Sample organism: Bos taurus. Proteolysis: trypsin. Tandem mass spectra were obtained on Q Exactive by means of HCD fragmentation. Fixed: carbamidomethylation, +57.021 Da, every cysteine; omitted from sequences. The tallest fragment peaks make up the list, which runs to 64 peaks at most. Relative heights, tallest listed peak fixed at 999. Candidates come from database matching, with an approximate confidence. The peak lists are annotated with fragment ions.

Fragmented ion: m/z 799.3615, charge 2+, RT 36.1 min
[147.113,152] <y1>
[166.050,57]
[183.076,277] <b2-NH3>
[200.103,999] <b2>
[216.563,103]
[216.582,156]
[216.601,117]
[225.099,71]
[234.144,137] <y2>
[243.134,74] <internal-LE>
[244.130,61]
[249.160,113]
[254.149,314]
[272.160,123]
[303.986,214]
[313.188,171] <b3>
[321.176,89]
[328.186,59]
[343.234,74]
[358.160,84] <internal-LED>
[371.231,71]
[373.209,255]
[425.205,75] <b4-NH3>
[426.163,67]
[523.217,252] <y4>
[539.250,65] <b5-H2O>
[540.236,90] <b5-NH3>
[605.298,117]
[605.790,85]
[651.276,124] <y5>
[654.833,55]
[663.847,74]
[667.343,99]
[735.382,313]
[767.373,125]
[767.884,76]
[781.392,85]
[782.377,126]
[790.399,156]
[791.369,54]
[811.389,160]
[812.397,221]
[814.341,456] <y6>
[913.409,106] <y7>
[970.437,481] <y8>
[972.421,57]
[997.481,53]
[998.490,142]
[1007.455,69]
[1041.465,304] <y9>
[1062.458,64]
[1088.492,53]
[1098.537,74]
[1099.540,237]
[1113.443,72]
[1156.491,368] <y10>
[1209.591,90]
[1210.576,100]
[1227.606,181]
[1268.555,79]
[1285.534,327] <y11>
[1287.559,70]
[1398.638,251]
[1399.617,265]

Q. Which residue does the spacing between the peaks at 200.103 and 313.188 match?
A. For a gap of 113.085, the match is leucine or isoleucine (L/I), with residue mass 113.084.

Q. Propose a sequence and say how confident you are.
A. AQLEDAGVYQCESK (confidence 99%)

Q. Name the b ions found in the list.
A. b2 and b3.